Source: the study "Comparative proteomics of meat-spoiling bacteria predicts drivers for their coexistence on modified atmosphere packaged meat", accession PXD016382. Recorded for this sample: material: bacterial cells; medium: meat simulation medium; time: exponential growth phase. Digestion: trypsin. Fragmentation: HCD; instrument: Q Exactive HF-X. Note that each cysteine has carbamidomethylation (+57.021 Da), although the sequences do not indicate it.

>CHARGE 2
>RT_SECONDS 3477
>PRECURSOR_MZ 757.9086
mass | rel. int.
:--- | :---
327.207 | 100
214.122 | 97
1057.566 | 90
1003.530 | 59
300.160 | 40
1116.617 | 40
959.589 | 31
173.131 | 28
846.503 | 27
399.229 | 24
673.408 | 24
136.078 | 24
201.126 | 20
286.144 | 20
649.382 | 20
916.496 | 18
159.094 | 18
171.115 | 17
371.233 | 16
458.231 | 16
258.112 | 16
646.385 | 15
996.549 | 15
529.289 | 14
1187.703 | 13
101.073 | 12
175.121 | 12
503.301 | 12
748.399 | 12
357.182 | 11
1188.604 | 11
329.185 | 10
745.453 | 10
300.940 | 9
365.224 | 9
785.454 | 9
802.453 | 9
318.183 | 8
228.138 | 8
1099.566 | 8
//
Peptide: VNLMPSVEDVLNGK
How sure: 90%
Modified residues: none | Molecular formula: C65H111N17O22S | Calculated mass: 1513.7810 Da | Error: +14.3 ppm | Bond coverage: 4 of 13 | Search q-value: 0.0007
Fragment matches: 214.122 -> b2, 318.183 -> y3, 327.207 -> b3, 529.289 -> y10++, 1057.566 -> y10, 1188.604 -> y11
Probably co-isolated: TVQEVLTVASLVEK [z=2] - 201.126 -> b2, 329.185 -> b3, 458.231 -> b4, 646.385 -> y6, 745.453 -> y7, 846.503 -> y8, 959.589 -> y9, 1187.703 -> y11